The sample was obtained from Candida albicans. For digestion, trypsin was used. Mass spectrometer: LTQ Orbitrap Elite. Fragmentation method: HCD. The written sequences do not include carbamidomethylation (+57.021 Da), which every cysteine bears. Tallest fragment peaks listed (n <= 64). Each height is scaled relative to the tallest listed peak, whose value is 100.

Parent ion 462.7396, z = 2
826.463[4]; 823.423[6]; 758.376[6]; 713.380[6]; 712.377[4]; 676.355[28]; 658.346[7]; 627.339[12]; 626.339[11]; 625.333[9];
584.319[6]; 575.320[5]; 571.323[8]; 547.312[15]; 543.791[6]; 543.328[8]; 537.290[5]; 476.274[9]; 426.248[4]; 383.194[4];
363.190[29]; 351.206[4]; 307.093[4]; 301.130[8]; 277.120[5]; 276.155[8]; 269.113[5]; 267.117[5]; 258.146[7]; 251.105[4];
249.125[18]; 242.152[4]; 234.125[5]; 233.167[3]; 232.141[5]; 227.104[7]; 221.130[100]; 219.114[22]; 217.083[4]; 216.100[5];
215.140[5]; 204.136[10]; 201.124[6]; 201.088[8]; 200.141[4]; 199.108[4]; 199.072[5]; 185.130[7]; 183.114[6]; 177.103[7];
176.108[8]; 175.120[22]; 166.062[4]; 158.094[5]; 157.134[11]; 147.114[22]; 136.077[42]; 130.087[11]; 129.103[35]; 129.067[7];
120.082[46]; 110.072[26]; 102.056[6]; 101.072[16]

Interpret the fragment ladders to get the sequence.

In neutral form, the 2+ precursor at m/z 462.7396 has a mass of 923.465 Da.

Reading the y ions from the C-terminus, with water plus a proton (19.018) as the start:
y1 147.114: +128.096 = K
y2 276.155: +129.041 = E
y3 363.190: +87.035 = S
y4 476.274: +113.084 = L/I
y5 547.312: +71.038 = A
y6 676.355: +129.043 = E
y7 823.423: +147.068 = F
Taking the last y ion from MH+ leaves 101.05 = T

Assigned peptide TFEAISEK, theoretical mass 923.460 Da. The mass differences alone cannot distinguish L from I.

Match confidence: 0.99
Annotated peaks:
a2+ 221.130
imm(F) 120.082
y1-H2O+ 129.103
y3+ 363.190
y6+ 676.355
y1+ 147.114
b2+ 249.125
y5+ 547.312
y1-NH3+ 130.087
internal AI-CO 157.134
y4+ 476.274
internal EA 201.088
y2+ 276.155
y6-H2O+ 658.346
y2-H2O+ 258.146
internal AI 185.130
imm(E) 102.056
internal IS 201.124
internal IS-H2O 183.114
y7+ 823.423
internal FE 277.120
internal SE-H2O 199.072
internal SE 217.083